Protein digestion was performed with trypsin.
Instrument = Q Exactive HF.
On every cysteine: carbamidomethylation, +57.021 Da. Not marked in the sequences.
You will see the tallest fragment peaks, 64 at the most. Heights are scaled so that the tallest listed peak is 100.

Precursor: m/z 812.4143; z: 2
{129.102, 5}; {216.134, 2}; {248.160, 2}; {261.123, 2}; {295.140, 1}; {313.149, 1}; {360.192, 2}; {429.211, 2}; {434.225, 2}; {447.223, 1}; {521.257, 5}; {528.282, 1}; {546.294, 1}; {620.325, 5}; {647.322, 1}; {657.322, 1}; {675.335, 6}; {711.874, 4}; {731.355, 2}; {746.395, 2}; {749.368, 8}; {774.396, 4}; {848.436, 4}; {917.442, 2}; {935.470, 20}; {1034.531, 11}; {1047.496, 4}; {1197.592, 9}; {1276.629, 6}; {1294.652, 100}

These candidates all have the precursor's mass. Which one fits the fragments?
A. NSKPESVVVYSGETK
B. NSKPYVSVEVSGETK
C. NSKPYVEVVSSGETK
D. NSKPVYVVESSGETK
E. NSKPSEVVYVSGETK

Candidate B, NSKPYVSVEVSGETK. b and y ions with a match: 6 for A, 11 for B, 8 for C, 7 for D and 7 for E.

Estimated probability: 99%
Peak annotations:
129.102 → y1-H2O
216.134 → int. SK
248.160 → y2
261.123 → int. PY
313.149 → b3-NH3
360.192 → int. PYV
434.225 → y4
447.223 → int. PYVS
521.257 → y5
546.294 → int. PYVSV
620.325 → y6
675.335 → int. PYVSVE
711.874 → y13^2
731.355 → y7-H2O
746.395 → y14-H2O^2
749.368 → y7
848.436 → y8
935.470 → y9
1034.531 → y10
1197.592 → y11
1276.629 → y12-H2O
1294.652 → y12